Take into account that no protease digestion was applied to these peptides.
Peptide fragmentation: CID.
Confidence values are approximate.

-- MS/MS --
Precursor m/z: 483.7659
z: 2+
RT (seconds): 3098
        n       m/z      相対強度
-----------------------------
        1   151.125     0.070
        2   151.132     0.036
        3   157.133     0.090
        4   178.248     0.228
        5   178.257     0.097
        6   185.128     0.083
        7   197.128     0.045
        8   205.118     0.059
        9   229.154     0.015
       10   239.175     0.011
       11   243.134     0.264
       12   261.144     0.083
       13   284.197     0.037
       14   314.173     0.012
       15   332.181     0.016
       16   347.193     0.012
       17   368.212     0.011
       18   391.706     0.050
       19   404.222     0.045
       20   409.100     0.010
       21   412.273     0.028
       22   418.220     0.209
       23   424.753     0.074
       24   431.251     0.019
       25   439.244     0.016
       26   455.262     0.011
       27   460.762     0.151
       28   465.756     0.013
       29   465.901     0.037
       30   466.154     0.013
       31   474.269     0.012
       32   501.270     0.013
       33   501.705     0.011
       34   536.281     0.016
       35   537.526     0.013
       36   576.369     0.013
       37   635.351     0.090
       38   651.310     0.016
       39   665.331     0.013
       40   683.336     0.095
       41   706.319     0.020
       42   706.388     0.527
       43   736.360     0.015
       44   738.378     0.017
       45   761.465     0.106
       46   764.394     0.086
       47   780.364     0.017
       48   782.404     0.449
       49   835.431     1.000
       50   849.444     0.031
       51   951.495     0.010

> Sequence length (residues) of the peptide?
Peptide length = 9 residues.

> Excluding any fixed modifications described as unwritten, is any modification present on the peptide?
Nope.

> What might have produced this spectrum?
ALVDHVAEL
Posterior probability: 99%

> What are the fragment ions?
[(835.431, "b(8)"), (706.388, "b(7)"), (782.404, "y(7)"), (243.134, "y(2)-H2O"), (418.220, "b(8)^2"), (683.336, "y(6)"), (157.133, "a(2)"), (635.351, "b(6)"), (764.394, "y(7)-H2O"), (185.128, "b(2)"), (261.144, "y(2)"), (391.706, "y(7)^2"), (284.197, "b(3)"), (431.251, "y(4)"), (439.244, "y(8)-H2O^2"), (536.281, "b(5)"), (332.181, "y(3)"), (665.331, "y(6)-H2O"), (314.173, "y(3)-H2O")]

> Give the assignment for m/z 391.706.
m/z 391.706 = y(7)^2; the last 7 residues (VDHVAEL), charge 2+.